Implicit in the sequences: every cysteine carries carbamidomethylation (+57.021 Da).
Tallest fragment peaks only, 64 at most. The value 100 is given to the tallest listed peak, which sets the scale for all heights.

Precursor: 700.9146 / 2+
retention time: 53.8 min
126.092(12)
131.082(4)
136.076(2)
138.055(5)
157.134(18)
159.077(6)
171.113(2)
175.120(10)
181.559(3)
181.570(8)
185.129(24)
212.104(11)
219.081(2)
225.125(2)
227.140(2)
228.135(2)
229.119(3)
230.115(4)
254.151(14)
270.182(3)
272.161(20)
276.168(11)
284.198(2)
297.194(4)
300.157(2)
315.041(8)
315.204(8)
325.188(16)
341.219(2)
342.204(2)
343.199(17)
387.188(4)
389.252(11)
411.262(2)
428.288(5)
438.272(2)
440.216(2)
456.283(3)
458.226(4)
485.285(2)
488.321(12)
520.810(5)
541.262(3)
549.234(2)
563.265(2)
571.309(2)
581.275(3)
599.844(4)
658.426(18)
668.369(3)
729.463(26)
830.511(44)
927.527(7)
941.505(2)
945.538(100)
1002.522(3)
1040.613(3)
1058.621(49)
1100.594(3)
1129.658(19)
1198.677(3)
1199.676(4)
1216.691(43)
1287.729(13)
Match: IASALDTAK[+42.0106]VITR - near certain
Mods: acetylation on K9 | Formula: C61H109N17O20 | Share of listed intensity explained: 89% | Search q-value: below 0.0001 | From protein: AP-3 complex subunit beta (APL6, P46682) | Residues: 8-20 | Protein's organism: Saccharomyces cerevisiae | Measured neutral mass: 1399.815 Da
Peaks accounted for:
126.092(12) Imm-K(ac)-NH3
131.082(4) int(AS-CO)
136.076(2) unknown
138.055(5) unknown
157.134(18) a2
159.077(6) int(AS)
171.113(2) unknown
175.120(10) y1
181.559(3) unknown
181.570(8) unknown
185.129(24) b2
212.104(11) int(ASA-H2O)
219.081(2) unknown
225.125(2) unknown
227.140(2) unknown
228.135(2) unknown
229.119(3) int(LD)
230.115(4) int(ASA)
254.151(14) b3-H2O
270.182(3) int(K[+42.0106]V)
272.161(20) b3
276.168(11) y2
284.198(2) unknown
297.194(4) unknown
300.157(2) int(ALD)
315.041(8) unknown
315.204(8) a4
325.188(16) b4-H2O
341.219(2) int(AK[+42.0106]V)
342.204(2) unknown
343.199(17) b4
387.188(4) int(SALD)
389.252(11) y3
411.262(2) unknown
428.288(5) a5
438.272(2) b5-H2O
440.216(2) unknown
456.283(3) b5
458.226(4) int(DTAK[+42.0106])
485.285(2) unknown
488.321(12) y4
520.810(5) y9-H2O++
541.262(3) unknown
549.234(2) unknown
563.265(2) unknown
571.309(2) b6
581.275(3) unknown
599.844(4) y11-H2O++
658.426(18) y5
668.369(3) unknown
729.463(26) y6
830.511(44) y7
927.527(7) y8-H2O
941.505(2) unknown
945.538(100) y8
1002.522(3) unknown
1040.613(3) y9-H2O
1058.621(49) y9
1100.594(3) unknown
1129.658(19) y10
1198.677(3) y11-H2O
1199.676(4) y11-NH3
1216.691(43) y11
1287.729(13) y12

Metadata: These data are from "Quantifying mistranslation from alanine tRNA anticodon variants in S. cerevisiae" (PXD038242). The biological material was derived from Saccharomyces cerevisiae. Recorded for this sample: material: cells; medium: medium lacking leucine and uracil. The digest was prepared with trypsin. Spectra were acquired by HCD fragmentation; the instrument was Orbitrap Eclipse.